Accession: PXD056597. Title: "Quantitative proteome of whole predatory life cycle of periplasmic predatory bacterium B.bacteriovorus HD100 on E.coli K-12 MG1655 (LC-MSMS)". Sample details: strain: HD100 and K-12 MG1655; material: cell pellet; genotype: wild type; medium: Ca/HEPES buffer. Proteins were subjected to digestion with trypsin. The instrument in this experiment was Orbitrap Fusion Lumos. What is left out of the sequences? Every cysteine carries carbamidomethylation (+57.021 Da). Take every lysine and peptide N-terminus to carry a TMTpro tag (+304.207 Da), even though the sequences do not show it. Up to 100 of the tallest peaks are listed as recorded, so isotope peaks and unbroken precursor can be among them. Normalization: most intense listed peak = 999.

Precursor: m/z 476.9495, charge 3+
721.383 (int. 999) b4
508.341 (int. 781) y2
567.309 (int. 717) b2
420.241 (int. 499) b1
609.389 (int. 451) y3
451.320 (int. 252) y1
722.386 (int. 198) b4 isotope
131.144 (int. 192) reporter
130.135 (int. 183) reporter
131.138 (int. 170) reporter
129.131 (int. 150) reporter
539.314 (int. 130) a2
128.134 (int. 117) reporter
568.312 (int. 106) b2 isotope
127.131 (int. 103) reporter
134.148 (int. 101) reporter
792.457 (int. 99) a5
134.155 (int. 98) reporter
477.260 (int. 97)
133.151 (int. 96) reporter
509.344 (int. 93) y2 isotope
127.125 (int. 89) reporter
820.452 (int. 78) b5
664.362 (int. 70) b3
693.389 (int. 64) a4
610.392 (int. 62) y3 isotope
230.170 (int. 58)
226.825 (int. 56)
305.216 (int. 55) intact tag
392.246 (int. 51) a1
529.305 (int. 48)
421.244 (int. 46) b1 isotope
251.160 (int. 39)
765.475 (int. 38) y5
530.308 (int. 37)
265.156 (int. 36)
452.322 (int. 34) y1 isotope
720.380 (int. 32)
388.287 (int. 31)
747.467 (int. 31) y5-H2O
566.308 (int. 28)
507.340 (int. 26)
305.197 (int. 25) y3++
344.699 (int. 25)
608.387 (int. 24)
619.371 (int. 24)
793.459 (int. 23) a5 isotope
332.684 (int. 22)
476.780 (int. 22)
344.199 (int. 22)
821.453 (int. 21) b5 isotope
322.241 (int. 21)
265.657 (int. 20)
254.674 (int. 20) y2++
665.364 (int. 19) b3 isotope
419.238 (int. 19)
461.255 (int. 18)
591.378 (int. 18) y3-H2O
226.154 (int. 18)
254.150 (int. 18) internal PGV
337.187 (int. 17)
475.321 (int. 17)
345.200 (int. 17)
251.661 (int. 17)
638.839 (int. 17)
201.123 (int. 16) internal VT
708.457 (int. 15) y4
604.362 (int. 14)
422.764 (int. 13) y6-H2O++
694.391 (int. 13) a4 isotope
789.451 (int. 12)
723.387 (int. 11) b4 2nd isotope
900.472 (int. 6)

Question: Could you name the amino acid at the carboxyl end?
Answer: K = lysine.

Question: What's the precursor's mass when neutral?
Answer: The calculation (m/z − 1.00728) × 3 returns 1427.827 Da.

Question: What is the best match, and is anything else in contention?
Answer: DFPGVTGK
Chance of being right: 99%

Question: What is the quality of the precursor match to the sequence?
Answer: Since the calculated m/z is 476.9496, the error works out to -0.2 ppm.

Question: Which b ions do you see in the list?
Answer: b1, b2, b3, b4 and b5.